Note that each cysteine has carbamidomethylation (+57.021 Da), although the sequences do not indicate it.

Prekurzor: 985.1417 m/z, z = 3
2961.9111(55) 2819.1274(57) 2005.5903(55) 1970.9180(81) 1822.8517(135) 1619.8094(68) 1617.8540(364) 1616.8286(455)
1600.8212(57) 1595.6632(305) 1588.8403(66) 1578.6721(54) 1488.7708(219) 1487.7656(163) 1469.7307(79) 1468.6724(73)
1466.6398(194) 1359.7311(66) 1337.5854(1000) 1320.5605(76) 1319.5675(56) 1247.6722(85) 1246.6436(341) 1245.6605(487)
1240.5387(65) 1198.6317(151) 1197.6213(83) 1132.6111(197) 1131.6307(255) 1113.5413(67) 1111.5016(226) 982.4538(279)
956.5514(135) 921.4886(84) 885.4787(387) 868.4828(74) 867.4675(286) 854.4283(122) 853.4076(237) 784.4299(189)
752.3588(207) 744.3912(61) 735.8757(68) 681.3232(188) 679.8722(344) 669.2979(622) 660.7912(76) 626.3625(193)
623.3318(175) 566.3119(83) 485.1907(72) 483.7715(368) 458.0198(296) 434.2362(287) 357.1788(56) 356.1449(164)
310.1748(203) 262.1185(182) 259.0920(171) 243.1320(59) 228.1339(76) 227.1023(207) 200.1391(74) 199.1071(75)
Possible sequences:
1. RLLGADSATVFNIQ[Deamidated]EPEEETANQEYK | almost certain
Modified residues: deamidation on Q14
Elemental formula: C127H197N33O48
Error: +1.5 ppm
Protein: Palladin (PALLD, Q8WX93)
Precursor neutral mass: 2952.403 Da
Annotation: EP-28 internal at 199.1071 | NI-28 internal at 200.1391 | EP internal at 227.1023 | NI internal at 228.1339 | IQ[Deamidated] internal at 243.1320 | Q[Deamidated]E internal at 259.0920 | FN internal at 262.1185 | y(2) at 310.1748 | Q[Deamidated]EP internal at 356.1449 | NIQ[Deamidated] internal at 357.1788 | b(9)-18^2 at 434.2362 | b(10)-18^2 at 483.7715 | Q[Deamidated]EPE internal at 485.1907 | b(11)^2 at 566.3119 | b(12)^2 at 623.3318 | b(6) at 626.3625 | y(11)-17^2 at 660.7912 | y(11)^2 at 669.2979 | b(13)^2 at 679.8722 | y(5) at 681.3232 | b(14)-17^2 at 735.8757 | b(14)^2 at 744.3912 | y(6) at 752.3588 | b(8) at 784.4299 | y(7) at 853.4076 | b(9)-18 at 867.4675 | b(9) at 885.4787 | y(8) at 982.4538 | y(9) at 1111.5016 | b(11) at 1131.6307 | y(10) at 1240.5387 | b(12) at 1245.6605 | y(11)-18 at 1319.5675 | y(11)-17 at 1320.5605 | y(11) at 1337.5854 | y(12) at 1466.6398 | b(14) at 1487.7656 | b(14) iso1 at 1488.7708 | y(13)-17 at 1578.6721 | a(15) at 1588.8403 | y(13) at 1595.6632 | b(15) at 1616.8286

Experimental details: Source organism: Homo sapiens. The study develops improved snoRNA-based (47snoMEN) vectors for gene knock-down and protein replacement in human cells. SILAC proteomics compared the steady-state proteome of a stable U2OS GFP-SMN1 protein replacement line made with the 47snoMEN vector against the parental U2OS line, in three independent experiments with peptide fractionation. Protease: trypsin. Frag. method: HCD.